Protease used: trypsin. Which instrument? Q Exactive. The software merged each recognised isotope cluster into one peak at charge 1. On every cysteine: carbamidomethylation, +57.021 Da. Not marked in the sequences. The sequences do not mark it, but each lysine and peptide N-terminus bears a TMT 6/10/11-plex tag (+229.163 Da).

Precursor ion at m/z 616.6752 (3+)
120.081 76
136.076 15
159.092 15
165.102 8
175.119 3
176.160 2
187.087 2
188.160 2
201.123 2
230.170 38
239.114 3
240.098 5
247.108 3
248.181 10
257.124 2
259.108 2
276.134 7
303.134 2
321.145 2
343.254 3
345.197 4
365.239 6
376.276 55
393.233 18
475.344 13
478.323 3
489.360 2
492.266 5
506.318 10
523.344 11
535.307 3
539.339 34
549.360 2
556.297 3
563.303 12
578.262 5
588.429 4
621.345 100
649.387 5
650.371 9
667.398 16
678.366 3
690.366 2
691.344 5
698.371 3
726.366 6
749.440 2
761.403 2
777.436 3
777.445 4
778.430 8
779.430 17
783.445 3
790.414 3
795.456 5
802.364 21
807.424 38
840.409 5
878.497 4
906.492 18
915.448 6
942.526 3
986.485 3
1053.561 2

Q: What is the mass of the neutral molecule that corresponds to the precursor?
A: 1847.004 Da, calculated as (m/z − 1.00728) × 3.

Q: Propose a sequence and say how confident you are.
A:
1. YVDWIFQQYK: near certain

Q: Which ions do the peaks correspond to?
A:
621.345 y7 2+
120.081 immonium F
376.276 y1
230.170 whole tag
539.339 y2
393.233 b1
906.492 b5
667.398 y3
136.076 immonium Y
159.092 immonium W
650.371 y3-NH3
778.430 y4-NH3
276.134 int(FQ)
365.239 a1
649.387 y3-H2O
795.456 y4
878.497 a5
777.445 y4-H2O
942.526 y5
1053.561 b6
257.124 int(QQ)